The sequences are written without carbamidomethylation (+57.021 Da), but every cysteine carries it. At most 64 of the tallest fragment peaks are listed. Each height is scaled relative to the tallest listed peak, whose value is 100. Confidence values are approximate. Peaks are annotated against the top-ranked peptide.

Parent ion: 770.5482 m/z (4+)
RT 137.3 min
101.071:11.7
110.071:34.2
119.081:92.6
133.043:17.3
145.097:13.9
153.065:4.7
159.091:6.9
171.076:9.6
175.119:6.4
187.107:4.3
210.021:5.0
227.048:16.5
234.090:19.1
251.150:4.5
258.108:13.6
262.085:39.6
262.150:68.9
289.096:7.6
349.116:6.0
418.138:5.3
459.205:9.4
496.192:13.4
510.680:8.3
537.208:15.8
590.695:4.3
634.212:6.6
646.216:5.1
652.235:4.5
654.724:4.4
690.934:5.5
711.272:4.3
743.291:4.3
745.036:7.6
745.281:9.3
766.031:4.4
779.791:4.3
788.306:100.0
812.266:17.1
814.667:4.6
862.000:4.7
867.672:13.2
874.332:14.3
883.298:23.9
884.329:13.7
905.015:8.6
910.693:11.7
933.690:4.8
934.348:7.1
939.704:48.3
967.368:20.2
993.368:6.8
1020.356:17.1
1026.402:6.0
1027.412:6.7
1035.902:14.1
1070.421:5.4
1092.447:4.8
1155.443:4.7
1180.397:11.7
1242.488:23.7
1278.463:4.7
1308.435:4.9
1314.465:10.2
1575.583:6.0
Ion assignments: 101.071 [Imm-Q] | 110.071 [Imm-H] | 133.043 [Imm-C(cam)] | 159.091 [Imm-W] | 175.119 [y1+] | 234.090 [a2+] | 251.150 [int. LH] | 258.108 [int. QE] | 262.085 [b2+] | 262.150 [y2+] | 289.096 [int. CQ] | 349.116 [b3+] | 418.138 [int. ECQ] | 496.192 [int. HWGD] | 510.680 [y8++] | 537.208 [y4+] | 590.695 [y9++] | 634.212 [y5-H2O+] | 646.216 [y10-NH3++] | 652.235 [y5+] | 654.724 [y10++] | 690.934 [y17+++] | 711.272 [y11++] | 743.291 [b12-H2O++] | 745.036 [y24++++] | 745.281 [y24++++ isotope] | 766.031 [prec-NH3++++] | 779.791 [y13-NH3++] | 788.306 [y13++] | 812.266 [y6+] | 867.672 [y21+++] | 874.332 [y15++] | 883.298 [y7+] | 910.693 [y22+++] | 939.704 [y23+++] | 967.368 [y16++] | 1020.356 [y8+] | 1035.902 [y17++] | 1092.447 [y18++] | 1180.397 [y9+] | 1308.435 [y10+] | 1314.465 [b10-NH3+] | 1575.583 [y13+]
First choice: TCSECQELHWGDPGLQCHACDCDSR with an M+1 precursor (90%)
Elemental formula: C120H180N40O46S5
Matched intensity: 72%
Bonds covered: 19 of 24
Organism: Homo sapiens
Observed mass: 3078.164 Da (M+1 peak)
Order not shown by the fragments: C5-E7, G11-D12, P13-G14, C22-D23

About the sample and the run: Organism(s): Homo sapiens. Sample conditions: fraction: 09. For digestion, trypsin was used. Fragmentation used: HCD.